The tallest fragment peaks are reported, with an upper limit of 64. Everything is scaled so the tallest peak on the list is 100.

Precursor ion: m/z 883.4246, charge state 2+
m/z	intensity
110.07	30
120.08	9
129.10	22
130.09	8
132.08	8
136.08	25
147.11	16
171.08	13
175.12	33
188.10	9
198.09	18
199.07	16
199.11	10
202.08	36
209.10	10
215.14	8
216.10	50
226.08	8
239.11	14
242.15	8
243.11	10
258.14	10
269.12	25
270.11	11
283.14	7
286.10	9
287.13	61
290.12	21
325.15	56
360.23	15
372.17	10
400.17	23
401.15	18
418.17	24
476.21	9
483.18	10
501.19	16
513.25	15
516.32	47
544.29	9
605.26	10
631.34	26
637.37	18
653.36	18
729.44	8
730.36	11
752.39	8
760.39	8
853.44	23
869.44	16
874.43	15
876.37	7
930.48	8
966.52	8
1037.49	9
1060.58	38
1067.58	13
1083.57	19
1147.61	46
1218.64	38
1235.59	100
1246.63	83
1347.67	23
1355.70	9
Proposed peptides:
1. QSAMLPTYNEN[Deamidated]GVNVK	0.99
PTMs: deamidation on N11
Monoisotopic mass: 1764.8353 Da
Matched intensity: 46%
Bonds covered: 11 of 15
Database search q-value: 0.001
Organism: Spodoptera frugiperda
Ions assigned:
129.10 → y1-H2O
130.09 → y1-NH3
136.08 → immonium Y
147.11 → y1
188.10 → a2
198.09 → b2-H2O
199.07 → b2-NH3
199.11 → internal PT
216.10 → b2
269.12 → b3-H2O
270.11 → b3-NH3
287.13 → b3
290.12 → internal SAM
360.23 → y3
400.17 → b4-H2O
401.15 → b4-NH3
418.17 → b4
476.21 → internal PTYN
513.25 → b5-H2O
516.32 → y5
605.26 → internal PTYNE
631.34 → y6
760.39 → y7
874.43 → y8
1037.49 → y9
1235.59 → y11

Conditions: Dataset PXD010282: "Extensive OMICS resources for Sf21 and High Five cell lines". Species in the dataset: Spodoptera frugiperda and Trichoplusia ni. Sample conditions: strain: Sf21; material: cells; extract: tryptic peptides, high pH reversed-phase prefractionated; method: MaxQuant Andromeda peak list, HCD FTMS. Digestion: trypsin. Processing: isotope clusters collapsed and converted to charge 1; other peaks left as measured.